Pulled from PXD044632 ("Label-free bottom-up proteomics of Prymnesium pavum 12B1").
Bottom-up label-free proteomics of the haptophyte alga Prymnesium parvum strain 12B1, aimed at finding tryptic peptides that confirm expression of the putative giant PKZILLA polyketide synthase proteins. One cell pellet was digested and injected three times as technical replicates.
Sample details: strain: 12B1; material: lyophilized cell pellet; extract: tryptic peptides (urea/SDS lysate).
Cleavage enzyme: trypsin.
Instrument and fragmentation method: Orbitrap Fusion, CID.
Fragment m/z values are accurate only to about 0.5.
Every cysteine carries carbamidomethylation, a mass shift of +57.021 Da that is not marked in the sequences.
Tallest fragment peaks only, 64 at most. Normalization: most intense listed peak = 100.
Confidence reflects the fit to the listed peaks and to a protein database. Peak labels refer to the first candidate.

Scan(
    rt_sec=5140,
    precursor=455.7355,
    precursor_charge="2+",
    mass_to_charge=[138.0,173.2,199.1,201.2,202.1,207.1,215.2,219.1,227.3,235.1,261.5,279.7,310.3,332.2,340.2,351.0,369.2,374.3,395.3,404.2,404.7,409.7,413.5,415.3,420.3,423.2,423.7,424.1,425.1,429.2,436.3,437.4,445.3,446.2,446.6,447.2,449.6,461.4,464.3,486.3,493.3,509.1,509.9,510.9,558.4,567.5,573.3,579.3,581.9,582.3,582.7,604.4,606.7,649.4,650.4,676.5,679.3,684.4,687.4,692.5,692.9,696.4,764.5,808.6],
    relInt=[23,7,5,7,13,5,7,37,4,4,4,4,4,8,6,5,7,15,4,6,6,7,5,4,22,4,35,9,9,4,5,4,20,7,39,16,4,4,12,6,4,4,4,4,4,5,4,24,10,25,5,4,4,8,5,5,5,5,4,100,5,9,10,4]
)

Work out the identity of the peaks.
{"y4": 464.3, "y5 +D": 579.3, "y6 +L": 692.5, "y7^2 +M(+15.99)": 420.3, "b2 +AM(+15.99)": 219.1, "b3 +L": 332.2, "b7": 764.5, "b4-18": 429.2, "parent-18^2": 446.6}

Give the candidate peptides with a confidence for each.
1) AM(+15.99)LDLGFK, probability 99%

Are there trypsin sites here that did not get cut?
Zero missed sites.

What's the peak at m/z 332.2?
m/z 332.2 is identified as b3, representing the first 3 residues (AML), charge 1+.